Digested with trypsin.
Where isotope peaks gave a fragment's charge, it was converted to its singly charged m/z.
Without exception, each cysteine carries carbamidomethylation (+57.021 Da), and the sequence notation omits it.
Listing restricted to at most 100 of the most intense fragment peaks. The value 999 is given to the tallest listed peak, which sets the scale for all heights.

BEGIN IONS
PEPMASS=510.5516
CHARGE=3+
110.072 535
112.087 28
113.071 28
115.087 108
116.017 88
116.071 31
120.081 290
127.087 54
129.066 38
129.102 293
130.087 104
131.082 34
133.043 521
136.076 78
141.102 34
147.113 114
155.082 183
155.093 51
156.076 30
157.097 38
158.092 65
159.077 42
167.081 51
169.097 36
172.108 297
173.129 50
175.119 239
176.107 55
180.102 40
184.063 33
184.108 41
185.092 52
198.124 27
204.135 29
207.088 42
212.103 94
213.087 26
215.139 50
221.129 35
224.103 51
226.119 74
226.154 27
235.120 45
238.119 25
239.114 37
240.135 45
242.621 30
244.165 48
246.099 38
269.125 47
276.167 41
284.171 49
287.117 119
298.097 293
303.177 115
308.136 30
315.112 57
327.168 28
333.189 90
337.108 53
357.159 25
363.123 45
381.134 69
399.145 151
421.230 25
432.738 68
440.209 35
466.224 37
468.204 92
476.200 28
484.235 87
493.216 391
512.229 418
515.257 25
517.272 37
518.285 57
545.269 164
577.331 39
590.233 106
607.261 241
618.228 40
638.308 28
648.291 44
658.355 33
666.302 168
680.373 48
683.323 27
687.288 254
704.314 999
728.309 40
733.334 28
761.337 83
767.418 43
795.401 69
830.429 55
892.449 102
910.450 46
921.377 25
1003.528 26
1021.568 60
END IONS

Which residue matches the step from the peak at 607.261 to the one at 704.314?
For a gap of 97.053, the match is proline (P), with residue mass 97.053.

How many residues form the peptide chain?
Number of residues: 13.

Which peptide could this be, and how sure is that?
HCTLPGCPNGCTR
Estimated confidence: very high, 99%
Also possible: none

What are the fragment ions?
Imm-H = 110.072, Imm-R-NH3 = 112.087, internal PG-CO = 127.087, Imm-C(cam) = 133.043, internal PG = 155.082, y1-NH3 = 158.092, y1 = 175.119, internal PN-CO = 184.108, internal PN = 212.103, internal TL = 215.139, internal PNG = 269.125, y2 = 276.167, b2 = 298.097, internal PGC = 315.112, b3-H2O = 381.134, b3 = 399.145, a4 = 484.235, y4 = 493.216, b4 = 512.229, y5-NH3 = 590.233, y5 = 607.261, a6 = 638.308, b6-H2O = 648.291, b6 = 666.302, y6-NH3 = 687.288, y6 = 704.314